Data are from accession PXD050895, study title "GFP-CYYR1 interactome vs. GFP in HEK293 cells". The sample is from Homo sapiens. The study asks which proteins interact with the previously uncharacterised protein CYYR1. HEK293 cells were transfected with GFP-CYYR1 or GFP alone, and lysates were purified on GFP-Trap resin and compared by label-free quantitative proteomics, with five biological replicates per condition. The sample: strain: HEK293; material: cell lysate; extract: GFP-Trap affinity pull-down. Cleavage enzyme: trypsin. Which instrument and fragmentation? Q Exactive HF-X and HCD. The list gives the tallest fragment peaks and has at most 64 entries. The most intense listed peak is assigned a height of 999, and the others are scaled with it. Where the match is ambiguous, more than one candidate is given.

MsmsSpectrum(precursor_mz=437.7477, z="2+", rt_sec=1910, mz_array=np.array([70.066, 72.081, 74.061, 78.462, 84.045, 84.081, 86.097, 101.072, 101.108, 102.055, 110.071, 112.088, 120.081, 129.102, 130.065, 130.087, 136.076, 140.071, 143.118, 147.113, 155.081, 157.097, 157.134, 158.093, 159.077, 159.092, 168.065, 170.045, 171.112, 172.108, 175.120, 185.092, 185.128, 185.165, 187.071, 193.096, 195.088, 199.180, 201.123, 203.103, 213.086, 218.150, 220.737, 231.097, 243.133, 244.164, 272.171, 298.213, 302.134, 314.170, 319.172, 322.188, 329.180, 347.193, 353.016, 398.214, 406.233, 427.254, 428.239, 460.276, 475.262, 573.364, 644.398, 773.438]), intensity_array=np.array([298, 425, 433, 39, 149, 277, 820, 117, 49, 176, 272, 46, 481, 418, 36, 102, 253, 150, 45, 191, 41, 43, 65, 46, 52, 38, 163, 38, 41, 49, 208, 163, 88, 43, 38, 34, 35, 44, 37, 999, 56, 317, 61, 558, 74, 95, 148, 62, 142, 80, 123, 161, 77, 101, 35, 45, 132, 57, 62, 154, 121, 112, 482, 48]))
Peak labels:
- 147.11: y1 +K
- 218.15: y2 +A
- 347.19: y3 +E
- 460.28: y4 +L
- 573.36: y5 +L
- 644.40: y6 +A
- 773.44: y7 +E
- 231.10: b2 +TE
- 302.13: b3 +A
- 129.10: y1-H2O
- 130.09: y1-NH3
- 201.12: y2-NH3
- 329.18: y3-H2O
- 213.09: b2-H2O
- 74.06: a1
- 203.10: a2
- 157.13: int. AL-CO
- 185.13: int. AL
- 243.13: int. LE
- 298.21: int. ALL
- 314.17: int. EAL
- 427.25: int. EALL
- 84.05: imm(E-H2O)
- 84.08: imm(K-NH3)
- 86.10: imm(L/I)
- 101.11: imm(K)
- 102.06: imm(E)
Peptide: TEALLEAK, almost certain
Modified residues: none
Formula: C38H67N9O14
Calculated mass: 873.4807 Da
Matched intensity: 59%
Bond coverage: 7 of 7
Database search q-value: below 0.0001
From protein: Golgin subfamily A member 4 (GOLGA4, Q13439)
Residues: 1224-1231
Taxon: Homo sapiens